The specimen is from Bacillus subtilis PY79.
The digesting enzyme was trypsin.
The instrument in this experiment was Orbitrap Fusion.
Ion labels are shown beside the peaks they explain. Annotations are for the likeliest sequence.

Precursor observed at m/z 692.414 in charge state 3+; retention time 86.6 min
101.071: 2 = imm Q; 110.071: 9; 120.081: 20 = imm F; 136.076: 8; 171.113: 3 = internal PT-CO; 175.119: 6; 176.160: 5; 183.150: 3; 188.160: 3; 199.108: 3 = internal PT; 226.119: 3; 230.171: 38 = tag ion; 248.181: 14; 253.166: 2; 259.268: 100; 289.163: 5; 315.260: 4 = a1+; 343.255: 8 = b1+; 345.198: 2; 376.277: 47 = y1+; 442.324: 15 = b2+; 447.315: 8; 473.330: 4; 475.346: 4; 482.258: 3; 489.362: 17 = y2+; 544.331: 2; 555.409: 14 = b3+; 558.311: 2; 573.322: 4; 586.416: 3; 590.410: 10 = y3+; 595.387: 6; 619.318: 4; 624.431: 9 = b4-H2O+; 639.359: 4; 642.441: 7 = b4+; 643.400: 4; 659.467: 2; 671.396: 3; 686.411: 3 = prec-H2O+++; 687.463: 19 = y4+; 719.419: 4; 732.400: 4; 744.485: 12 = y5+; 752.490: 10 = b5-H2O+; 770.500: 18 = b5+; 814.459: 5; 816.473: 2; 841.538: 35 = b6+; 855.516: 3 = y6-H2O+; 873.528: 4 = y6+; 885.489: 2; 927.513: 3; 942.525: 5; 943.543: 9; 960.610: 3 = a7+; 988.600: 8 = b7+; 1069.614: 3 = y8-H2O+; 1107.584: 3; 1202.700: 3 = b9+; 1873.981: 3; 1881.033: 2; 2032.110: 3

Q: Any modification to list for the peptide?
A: Yes. What should be reported: a TMT 6/10/11-plex tag on the N-terminus and a TMT 6/10/11-plex tag on K15.

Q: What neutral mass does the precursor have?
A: Neutral mass: 2074.220 Da; formula: (m/z − 1.00728) × 3.

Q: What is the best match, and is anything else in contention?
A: (+229.16)-LVISQAFVDEGPTLK(+229.16)
Certainty: 90%

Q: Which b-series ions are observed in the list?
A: b1, b2, b3, b4, b5, b6, b7 and b9.

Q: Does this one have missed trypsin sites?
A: None were missed.